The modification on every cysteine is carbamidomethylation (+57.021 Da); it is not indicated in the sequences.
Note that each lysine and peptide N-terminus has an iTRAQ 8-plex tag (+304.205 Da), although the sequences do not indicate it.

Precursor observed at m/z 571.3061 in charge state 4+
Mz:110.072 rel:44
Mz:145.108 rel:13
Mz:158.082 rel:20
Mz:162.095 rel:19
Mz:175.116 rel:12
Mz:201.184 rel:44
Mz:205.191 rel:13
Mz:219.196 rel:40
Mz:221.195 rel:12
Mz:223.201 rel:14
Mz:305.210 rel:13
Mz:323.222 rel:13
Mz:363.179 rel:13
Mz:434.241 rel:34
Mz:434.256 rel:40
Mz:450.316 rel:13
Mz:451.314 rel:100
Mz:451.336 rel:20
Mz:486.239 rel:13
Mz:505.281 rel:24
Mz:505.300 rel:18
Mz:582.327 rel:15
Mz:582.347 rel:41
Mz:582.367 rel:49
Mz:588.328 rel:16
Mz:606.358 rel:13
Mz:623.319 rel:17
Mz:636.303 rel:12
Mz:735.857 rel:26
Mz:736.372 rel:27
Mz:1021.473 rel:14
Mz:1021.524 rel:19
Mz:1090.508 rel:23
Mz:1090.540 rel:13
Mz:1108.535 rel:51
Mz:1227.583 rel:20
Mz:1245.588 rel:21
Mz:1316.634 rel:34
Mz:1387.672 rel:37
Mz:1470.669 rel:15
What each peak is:
mz,ion
451.31,y1 +K
582.37,y2 +M
434.26,b1 +E
505.30,b2 +A
1021.52,b8
1108.54,b9 +S
1245.59,b10 +H
1316.63,b11 +A
1387.67,b12 +A
588.33,b3-H2O
1090.54,b9-H2O
1227.58,b10-H2O
735.86,b13-H2O++
110.07,Imm-H
305.21,tag ion
Plausible peptides:
#1 EATAGTADSHAATLVMK, 99%
Calculated mass: 2281.2198 Da
Precursor error: -10.7 ppm
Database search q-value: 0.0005
Protein match: Conserved oligomeric Golgi complex subunit 7 (COG7, A0ABI7ZMU3)
Residues: 27-43
Residues the ladder does not order: T3-D8, T13-V15

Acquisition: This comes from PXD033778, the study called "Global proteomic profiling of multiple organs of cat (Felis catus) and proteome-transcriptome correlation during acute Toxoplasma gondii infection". The biological source of the sample is Felis catus. The sample: time: 7 days post-infection. Digestion protease: trypsin. Instrument | TripleTOF 5600.